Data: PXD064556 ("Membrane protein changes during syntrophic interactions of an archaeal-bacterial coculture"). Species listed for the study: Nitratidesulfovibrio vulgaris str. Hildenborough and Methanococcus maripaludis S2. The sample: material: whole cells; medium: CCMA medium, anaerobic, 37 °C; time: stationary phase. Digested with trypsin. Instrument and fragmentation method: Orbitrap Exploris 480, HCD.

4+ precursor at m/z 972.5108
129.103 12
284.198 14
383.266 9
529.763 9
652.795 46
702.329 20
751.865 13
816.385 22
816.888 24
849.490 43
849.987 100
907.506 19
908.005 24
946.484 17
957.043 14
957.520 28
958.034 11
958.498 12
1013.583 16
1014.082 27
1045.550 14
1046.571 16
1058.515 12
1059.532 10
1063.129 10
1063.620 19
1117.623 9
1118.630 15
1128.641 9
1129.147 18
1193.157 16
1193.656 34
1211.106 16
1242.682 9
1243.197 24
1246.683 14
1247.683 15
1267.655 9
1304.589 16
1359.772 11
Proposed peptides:
  EGLRVTDDATMDVVEMVLVGKVNKEIVNQMNLAGAK (prob. 90%)
Mods: none | Calculated mass: 3886.0002 Da | Share of listed intensity explained: 52% | Backbone bonds with an ion: 11 of 35 | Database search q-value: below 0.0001 | Protein match: Acetylglutamate kinase (argB, Q72C18) | Protein positions: 86-121 | Taxon: Nitratidesulfovibrio vulgaris | Observed mass: 3886.014 Da | Order taken from the database: E1-T10, M11-D12, G20-I26, N28-K36
Labelled peaks: 946.48 -> y9 | 1045.55 -> y10 | 907.51 -> y17^2 | 957.04 -> y18^2 | 1013.58 -> y19^2 | 1063.13 -> y20^2 | 1128.64 -> y21^2 | 1193.16 -> y22^2 | 1242.68 -> y23^2 | 1058.52 -> b10 | 529.76 -> b10^2 | 1304.59 -> b12 | 652.80 -> b12^2 | 702.33 -> b13^2 | 751.87 -> b14^2 | 816.39 -> b15^2 | 129.10 -> y1-18 | 816.89 -> b15^2 iso1 | 908.01 -> y17^2 iso1 | 1014.08 -> y19^2 iso1 | 1129.15 -> y21^2 iso1 | 1193.66 -> y22^2 iso1